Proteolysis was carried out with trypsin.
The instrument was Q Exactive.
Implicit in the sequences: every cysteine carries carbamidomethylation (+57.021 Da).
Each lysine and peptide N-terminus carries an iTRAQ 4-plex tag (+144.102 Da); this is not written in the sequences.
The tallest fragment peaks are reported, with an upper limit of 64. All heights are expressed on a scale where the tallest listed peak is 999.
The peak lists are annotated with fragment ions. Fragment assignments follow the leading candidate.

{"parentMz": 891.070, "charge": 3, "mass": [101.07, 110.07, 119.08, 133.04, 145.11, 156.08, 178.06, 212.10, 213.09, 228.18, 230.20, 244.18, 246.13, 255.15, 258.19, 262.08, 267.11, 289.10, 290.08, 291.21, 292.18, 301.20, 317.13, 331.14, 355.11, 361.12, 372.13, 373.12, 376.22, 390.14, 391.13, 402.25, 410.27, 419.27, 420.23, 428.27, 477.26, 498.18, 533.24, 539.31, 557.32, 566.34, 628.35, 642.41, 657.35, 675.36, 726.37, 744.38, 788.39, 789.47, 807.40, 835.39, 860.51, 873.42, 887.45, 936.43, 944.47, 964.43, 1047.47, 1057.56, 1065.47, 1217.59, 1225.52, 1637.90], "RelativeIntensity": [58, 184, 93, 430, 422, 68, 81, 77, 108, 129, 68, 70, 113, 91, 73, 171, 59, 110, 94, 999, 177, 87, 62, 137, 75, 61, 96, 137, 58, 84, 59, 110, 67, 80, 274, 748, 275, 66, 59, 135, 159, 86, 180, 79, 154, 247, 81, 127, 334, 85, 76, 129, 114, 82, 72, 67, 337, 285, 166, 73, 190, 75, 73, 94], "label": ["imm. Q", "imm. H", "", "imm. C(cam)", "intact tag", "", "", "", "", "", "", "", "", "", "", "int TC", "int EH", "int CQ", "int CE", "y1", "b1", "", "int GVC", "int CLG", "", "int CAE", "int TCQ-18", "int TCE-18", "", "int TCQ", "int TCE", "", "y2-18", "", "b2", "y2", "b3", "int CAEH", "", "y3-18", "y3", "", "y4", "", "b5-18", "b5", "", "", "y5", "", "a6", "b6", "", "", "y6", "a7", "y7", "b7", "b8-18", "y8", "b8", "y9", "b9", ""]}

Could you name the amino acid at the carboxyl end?
Lysine, K.

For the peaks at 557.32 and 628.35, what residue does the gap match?
It works out to 71.03, which fits alanine (A) (residue mass 71.04).

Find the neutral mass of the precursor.
2670.188 Da, obtained as 3 × (m/z − 1.00728).

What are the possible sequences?
1. FQGPTCETCQTCLGVCAEHK (confidence 99%)

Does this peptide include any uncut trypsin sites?
No, none.

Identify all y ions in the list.
y1, y2, y3, y4, y5, y6, y7, y8 and y9.

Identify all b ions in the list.
b1, b2, b3, b5, b6, b7, b8 and b9.